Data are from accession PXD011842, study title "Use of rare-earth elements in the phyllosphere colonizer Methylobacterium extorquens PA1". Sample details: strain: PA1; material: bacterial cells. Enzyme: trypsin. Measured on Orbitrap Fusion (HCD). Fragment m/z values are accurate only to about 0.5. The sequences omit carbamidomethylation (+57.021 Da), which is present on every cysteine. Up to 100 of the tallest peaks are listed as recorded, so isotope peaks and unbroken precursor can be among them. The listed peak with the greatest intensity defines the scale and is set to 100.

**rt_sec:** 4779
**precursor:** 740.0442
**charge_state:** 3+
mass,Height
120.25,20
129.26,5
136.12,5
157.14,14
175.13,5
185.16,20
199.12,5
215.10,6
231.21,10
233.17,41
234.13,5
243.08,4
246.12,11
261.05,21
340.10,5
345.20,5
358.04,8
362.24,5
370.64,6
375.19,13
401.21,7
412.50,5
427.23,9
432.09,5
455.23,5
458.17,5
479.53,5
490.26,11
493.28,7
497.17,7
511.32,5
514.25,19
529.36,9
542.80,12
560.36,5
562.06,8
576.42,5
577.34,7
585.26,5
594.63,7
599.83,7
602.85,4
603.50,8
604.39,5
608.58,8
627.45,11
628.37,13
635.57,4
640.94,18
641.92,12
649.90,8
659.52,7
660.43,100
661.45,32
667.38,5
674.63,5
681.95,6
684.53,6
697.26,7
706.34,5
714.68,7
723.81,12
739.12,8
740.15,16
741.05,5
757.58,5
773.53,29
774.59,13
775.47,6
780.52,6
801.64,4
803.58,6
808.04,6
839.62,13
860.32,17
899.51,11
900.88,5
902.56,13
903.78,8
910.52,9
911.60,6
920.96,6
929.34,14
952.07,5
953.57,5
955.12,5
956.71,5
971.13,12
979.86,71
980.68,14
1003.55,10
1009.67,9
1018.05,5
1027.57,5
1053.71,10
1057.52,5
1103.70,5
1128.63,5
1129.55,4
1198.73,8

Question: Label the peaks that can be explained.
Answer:
m/z 175.13: y(1)
m/z 246.12: y(2)
m/z 375.19: y(3)
m/z 490.26: y(4)
m/z 603.50: y(5)
m/z 660.43: y(6)
m/z 773.53: y(7)
m/z 902.56: y(8)
m/z 1003.55: y(9)
m/z 929.34: y(16) 2+
m/z 979.86: y(17) 2+
m/z 261.05: b(2)
m/z 362.24: b(3)
m/z 608.58: b(10) 2+
m/z 723.81: b(12) 2+
m/z 157.14: y(1)-H2O
m/z 401.21: b(4)-H2O
m/z 542.80: b(9)-H2O 2+
m/z 233.17: a(2)
m/z 120.25: Imm-F
m/z 661.45: y(6) 13C
m/z 774.59: y(7) 13C

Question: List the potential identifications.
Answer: LFTGWRDPELTELGIDEAR (firm, 99%)

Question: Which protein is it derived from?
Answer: 2,3-bisphosphoglycerate-dependent phosphoglycerate mutase (gpmA, A9W5P5), residues 20 to 38.